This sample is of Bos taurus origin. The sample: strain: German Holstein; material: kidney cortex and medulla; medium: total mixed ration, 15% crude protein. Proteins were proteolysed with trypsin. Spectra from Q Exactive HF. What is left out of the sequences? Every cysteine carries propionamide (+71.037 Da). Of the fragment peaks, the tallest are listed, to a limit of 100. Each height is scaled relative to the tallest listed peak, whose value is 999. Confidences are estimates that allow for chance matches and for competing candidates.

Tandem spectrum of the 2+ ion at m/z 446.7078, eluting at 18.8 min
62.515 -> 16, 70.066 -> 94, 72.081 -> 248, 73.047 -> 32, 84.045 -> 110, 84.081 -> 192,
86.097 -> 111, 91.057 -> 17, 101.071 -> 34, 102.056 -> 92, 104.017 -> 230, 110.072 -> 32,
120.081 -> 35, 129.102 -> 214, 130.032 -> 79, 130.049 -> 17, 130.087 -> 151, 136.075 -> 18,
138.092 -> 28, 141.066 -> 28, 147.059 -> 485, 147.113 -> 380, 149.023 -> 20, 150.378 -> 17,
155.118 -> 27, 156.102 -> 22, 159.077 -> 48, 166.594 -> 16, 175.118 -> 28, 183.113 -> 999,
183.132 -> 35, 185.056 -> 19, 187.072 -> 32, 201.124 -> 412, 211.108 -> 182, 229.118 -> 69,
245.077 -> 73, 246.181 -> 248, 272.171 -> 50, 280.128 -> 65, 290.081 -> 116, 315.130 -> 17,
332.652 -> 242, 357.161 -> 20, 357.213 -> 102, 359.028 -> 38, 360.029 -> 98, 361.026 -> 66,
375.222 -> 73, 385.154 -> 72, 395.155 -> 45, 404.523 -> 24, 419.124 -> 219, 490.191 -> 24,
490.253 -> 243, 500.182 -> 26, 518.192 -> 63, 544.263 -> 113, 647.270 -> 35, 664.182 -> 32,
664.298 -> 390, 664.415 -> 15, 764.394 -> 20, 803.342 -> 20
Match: EVCDEVK, 0.99
Modified residues: only the fixed ones; Molecular formula: C36H61N9O15S; Mass error: +0.3 ppm; Cleavages seen: 5 of 6; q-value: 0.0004; Species: Bos taurus
Peak identities:
imm V 72.081
imm E-H2O 84.045
imm K-NH3 84.081
a1 102.056
y1-H2O 129.102
y1-NH3 130.087
y1 147.113
a2 201.124
b2-H2O 211.108
b2 229.118
int(DE) 245.077
y2 246.181
int(CD) 290.081
y5++ 332.652
y3-H2O 357.213
y3 375.222
b3-H2O 385.154
int(CDE) 419.124
y4 490.253
b4-H2O 500.182
b4 518.192
y5-NH3 647.270
y5 664.298